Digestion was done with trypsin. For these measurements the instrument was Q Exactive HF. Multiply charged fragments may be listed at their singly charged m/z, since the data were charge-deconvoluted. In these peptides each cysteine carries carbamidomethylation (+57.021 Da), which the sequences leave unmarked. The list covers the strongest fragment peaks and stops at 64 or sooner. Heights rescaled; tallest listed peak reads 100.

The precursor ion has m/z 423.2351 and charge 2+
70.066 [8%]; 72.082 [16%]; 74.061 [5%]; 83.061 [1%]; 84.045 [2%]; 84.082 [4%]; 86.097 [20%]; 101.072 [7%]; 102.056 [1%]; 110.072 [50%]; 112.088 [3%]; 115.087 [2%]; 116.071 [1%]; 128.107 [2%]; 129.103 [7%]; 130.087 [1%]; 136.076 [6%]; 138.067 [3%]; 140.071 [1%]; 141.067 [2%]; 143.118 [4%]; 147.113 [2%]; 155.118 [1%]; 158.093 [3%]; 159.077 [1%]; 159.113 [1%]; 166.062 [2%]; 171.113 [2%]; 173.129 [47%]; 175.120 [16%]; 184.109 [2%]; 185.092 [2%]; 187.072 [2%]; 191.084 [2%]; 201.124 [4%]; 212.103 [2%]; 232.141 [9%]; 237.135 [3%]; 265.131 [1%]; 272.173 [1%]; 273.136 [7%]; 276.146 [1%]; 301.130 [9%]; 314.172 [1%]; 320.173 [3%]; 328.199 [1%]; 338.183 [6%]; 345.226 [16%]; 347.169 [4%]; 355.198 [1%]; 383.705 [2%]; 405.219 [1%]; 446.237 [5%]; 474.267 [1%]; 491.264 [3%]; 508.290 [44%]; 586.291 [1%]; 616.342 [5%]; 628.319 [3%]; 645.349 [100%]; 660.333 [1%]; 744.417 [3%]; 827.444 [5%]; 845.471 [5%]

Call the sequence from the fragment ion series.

Since the precursor at m/z 423.2351 has charge 2+, its neutral mass is 844.456 Da.

Reading the y ions from the C-terminus, with water plus a proton (19.018) as the start:
y1 175.120: +156.102 = R
y3 345.226: +170.106 = a gap that fits A + V, or G + L/I (order open)
y4 508.290: +163.064 = Y
y5 645.349: +137.059 = H
y6 744.417: +99.068 = V
Beyond the last y ion, up to the whole peptide (MH+): 101.05 = T

b series, N-terminal end first, starting from the mass of a proton (1.007):
b2 201.124: +200.117 = a gap that fits L/I + S, or T + V (order open)
b3 338.183: +137.059 = H

Partial sequence: TVHY{170.106}R.

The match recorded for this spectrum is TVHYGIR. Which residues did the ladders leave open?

- GI: calculated 170.106, observed 170.106
Calculated mass 844.456 Da; observed 844.456 Da.

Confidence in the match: almost certain, 98%
Explained peaks: {"72.082": "imm(V)", "74.061": "a1", "86.097": "imm(L/I)", "110.072": "imm(H)", "112.088": "imm(R-NH3)", "136.076": "imm(Y)", "143.118": "internal-GI-CO", "158.093": "y1-NH3", "171.113": "internal-GI", "173.129": "a2", "175.120": "y1", "201.124": "b2", "237.135": "internal-VH", "273.136": "internal-HY-CO", "301.130": "internal-HY", "320.173": "b3-H2O", "328.199": "y3-NH3", "338.183": "b3", "345.226": "y3", "491.264": "y4-NH3", "508.290": "y4", "628.319": "y5-NH3", "645.349": "y5", "744.417": "y6", "845.471": "p"}